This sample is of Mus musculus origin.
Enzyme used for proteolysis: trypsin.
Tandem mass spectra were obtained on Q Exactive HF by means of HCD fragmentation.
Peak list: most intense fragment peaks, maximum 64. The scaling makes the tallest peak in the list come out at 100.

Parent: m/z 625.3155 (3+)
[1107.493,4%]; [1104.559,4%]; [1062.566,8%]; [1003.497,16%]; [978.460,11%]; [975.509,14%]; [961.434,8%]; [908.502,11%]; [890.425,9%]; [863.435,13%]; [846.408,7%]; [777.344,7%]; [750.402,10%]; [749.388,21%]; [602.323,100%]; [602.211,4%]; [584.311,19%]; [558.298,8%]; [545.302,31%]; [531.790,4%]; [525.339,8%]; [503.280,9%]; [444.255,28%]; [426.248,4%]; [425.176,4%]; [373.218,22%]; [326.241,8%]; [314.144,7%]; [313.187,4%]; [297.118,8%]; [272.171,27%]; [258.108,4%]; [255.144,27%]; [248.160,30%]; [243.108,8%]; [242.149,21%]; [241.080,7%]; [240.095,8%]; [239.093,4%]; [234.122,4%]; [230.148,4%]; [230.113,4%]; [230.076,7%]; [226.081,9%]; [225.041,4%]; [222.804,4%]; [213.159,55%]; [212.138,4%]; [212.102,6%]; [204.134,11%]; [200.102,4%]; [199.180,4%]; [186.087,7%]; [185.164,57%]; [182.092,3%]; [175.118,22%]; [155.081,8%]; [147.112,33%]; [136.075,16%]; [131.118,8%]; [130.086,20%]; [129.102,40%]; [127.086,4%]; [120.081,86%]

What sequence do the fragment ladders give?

A precursor at m/z 625.3155 with charge 3+ means a neutral mass of 1872.925 Da.

y ladder, starting at 19.018 for water plus a proton, read from the C-terminus:
y1 175.118: +156.100 = R
y2 272.171: +97.053 = P
y3 373.218: +101.047 = T
y4 444.255: +71.037 = A
y5 545.302: +101.047 = T
y6 602.323: +57.021 = G
y7 749.388: +147.065 = F
y8 863.435: +114.047 = N
y9 978.460: +115.025 = D
y10 1107.493: +129.033 = E
Difference between MH+ and the last y ion: 766.44 = residues left unassigned

Start at 1.007 (a proton) and follow the b series from the N-terminus:
b2 213.159: +212.152 = a gap consistent with L/I + V
b3 326.241: +113.082 = L/I
b5 525.339: +199.098 = a gap consistent with A + Q

Joining the ladders at b 525.339 and y 1107.493: 242.11 = a gap consistent with E + L/I, or N + Q

Putting the steps together: [212.152 Da]L[199.098 Da][242.11 Da]EDNFGTATPR. This is not a full sequence. L stands for leucine or isoleucine, which have the same mass.

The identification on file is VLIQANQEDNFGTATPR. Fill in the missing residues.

- VL: calculated 212.152, observed 212.152
- QA: calculated 199.096, observed 199.098
- NQ: calculated 242.102, observed 242.11
Calculated mass 1872.933 Da; observed 1872.925 Da.

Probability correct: 0.99
Ion assignments: imm F (120.081), y1 (175.118), a2 (185.164), internal AN (186.087), internal QA (200.102), internal GTA-H2O (212.102), b2 (213.159), internal DN (230.076), internal GTA (230.113), internal QE-H2O (240.095), internal IQ (242.149), internal NQ (243.108), y2-NH3 (255.144), internal QE (258.108), y2 (272.171), internal IQA (313.187), internal QAN (314.144), b3 (326.241), y3 (373.218), y4-H2O (426.248), y4 (444.255), b5 (525.339), y5 (545.302), y6-H2O (584.311), y6 (602.323), y7 (749.388), y8-NH3 (846.408), y8 (863.435), y9-NH3 (961.434), y9 (978.460), y10 (1107.493)